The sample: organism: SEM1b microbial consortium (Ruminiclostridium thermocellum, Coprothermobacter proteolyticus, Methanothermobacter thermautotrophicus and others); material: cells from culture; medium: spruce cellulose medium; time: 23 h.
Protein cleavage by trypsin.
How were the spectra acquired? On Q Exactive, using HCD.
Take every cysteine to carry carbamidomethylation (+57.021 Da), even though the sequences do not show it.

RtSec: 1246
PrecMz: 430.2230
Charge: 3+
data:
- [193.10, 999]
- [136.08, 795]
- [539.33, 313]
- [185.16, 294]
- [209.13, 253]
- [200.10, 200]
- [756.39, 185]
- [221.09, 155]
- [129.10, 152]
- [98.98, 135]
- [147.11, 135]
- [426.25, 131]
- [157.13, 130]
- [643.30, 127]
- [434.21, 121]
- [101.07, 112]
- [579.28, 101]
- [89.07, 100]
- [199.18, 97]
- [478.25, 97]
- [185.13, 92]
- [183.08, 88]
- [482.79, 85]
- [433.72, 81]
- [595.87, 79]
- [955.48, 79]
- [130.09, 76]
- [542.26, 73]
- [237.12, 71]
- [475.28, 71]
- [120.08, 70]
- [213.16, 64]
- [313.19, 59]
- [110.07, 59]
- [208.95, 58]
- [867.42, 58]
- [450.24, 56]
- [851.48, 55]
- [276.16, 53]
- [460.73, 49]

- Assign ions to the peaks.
    101.07 imm(Q)
  110.07 imm(H)
  129.10 y1-H2O
  130.09 y1-NH3
  136.08 imm(Y)
  147.11 y1
  157.13 int(IA-CO)
  185.13 int(IA)
  193.10 a2
  200.10 int(AQ)
  221.09 b2
  276.16 y2
  313.19 int(IAQ)
  478.25 y8++
  542.26 y4
  643.30 y5
  756.39 y6
  955.48 y8

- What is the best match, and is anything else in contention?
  {"GYIAQLTHEEK": "99%"}

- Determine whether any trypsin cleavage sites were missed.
  Missed sites: 0.

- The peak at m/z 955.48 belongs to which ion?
  m/z 955.48 represents y8, namely the last 8 residues (AQLTHEEK), charge 1+.

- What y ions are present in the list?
  y1, y2, y4, y5, y6 and y8.

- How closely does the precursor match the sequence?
  Referenced to the computed m/z of 430.2226, the error is +1.0 ppm.